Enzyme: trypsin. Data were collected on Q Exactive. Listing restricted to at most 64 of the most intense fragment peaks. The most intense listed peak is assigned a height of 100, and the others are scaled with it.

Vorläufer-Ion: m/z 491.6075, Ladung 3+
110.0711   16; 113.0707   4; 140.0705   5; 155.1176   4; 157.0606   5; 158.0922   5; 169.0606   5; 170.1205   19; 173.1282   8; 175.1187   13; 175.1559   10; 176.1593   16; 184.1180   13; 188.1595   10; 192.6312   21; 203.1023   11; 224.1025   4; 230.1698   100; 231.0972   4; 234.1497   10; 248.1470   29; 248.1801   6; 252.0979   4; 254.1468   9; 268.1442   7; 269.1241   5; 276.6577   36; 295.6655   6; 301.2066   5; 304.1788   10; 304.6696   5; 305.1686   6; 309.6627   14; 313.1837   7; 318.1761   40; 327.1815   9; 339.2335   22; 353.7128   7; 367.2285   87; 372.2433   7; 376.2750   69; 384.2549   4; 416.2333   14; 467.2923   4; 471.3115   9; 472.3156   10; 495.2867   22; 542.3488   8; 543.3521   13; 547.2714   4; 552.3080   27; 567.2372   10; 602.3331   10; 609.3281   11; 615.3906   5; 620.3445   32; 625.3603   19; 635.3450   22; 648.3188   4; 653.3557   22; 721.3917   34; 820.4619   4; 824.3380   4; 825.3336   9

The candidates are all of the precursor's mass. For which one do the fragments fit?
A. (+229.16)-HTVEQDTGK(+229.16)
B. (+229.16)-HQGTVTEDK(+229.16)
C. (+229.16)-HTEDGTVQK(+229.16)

(+229.16)-HQGTVTEDK(+229.16), labeled B.

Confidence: 99%
What each peak is: {"110.0711": "imm(H)", "184.1180": "b1(2+)", "203.1023": "TE-CO internal", "230.1698": "intact tag", "231.0972": "TE internal", "248.1470": "b2(2+)", "268.1442": "b3-NH3(2+)", "276.6577": "b3(2+)", "318.1761": "b4-H2O(2+)", "327.1815": "b4(2+)", "339.2335": "a1", "367.2285": "b1", "376.2750": "y1", "467.2923": "a2", "495.2867": "b2", "552.3080": "b3", "602.3331": "y3-H2O", "620.3445": "y3", "625.3603": "a4", "635.3450": "b4-H2O", "653.3557": "b4", "721.3917": "y4", "820.4619": "y5"}